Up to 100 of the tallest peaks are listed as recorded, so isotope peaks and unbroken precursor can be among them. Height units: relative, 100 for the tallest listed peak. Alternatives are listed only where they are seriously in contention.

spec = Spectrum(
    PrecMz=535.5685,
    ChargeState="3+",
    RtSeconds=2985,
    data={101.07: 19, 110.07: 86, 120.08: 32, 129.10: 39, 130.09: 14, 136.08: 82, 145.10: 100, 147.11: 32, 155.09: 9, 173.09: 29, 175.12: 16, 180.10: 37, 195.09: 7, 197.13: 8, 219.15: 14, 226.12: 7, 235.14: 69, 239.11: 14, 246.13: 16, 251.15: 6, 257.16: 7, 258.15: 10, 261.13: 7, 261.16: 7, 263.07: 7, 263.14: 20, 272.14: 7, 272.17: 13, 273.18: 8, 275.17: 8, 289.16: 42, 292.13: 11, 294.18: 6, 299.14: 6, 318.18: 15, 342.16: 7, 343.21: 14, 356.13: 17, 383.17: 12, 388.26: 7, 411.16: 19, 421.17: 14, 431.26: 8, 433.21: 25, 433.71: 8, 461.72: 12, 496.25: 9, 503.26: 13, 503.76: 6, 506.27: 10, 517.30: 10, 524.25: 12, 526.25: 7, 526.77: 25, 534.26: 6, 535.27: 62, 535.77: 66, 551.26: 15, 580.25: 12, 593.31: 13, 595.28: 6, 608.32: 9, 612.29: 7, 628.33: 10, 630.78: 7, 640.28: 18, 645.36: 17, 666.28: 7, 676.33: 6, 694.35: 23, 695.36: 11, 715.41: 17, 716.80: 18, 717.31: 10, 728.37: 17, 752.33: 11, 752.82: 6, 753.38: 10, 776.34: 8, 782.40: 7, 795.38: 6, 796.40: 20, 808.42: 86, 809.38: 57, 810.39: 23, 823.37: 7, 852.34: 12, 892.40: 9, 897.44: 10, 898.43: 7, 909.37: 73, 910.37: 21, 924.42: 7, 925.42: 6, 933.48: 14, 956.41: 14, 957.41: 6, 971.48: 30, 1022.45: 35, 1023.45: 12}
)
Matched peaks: 147.11 = y1 +K, 294.18 = y2 +F, 292.13 = y4++ +EC[Carbamidomethyl], 666.28 = y10++, 716.80 = y11++ +T, 173.09 = b2 +AT, 421.17 = b4 +TM[Oxidation], 1022.45 = b9, 129.10 = y1-H2O, 130.09 = y1-NH3, 776.34 = b7-H2O, 145.10 = a2, 120.08 = F immonium, 717.31 = y11++ M+1, 1023.45 = b9 M+1
Interpretation: ATTM[Oxidation]PEFIDEC[Carbamidomethyl]FK (probable, 95%)
Mods: oxidation on M4 and carbamidomethylation on C11
Molecular formula: C70H105N15O24S2
Precursor error: -3.8 ppm
Matched intensity: 19%
Backbone bonds with an ion: 6 of 12
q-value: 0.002
From protein: Long-chain fatty acid-CoA ligase (FAA4, A0A1D8PU56)
Position in protein: 37-49
Taxon: Candida albicans
Order not fixed by the main ion series: A1-T2, P5-D9, E10-C11

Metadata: Digestion enzyme: trypsin. The method of fragmentation was HCD.